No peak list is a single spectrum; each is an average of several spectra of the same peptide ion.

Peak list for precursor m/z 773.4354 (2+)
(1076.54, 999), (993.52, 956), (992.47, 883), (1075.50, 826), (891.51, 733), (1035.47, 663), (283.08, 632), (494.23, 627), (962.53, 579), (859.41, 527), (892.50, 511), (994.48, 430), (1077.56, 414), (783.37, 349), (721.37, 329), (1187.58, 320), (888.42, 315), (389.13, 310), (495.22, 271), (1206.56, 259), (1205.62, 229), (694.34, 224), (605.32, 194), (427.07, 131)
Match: ELVQNAGLQVYALK (prob. 0.90)
Chemical formula: C70H116N18O21
Calculated monoisotopic mass: 1544.8562 Da
Backbone bonds with an ion: 5 of 13
Peak assignments: y10+ = 1076.54, y8+ = 891.51, b10-NH3+ = 1035.47, y4+ = 494.23, y9+ = 962.53, y8+ isotope = 892.50, y10+ isotope = 1077.56, y6+ = 721.37, y4+ isotope = 495.22, b7-H2O+ = 694.34

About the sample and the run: organism=Zea mays. Acquired with HCD fragmentation. Fragments were measured at unit resolution, so match them within 0.5 m/z.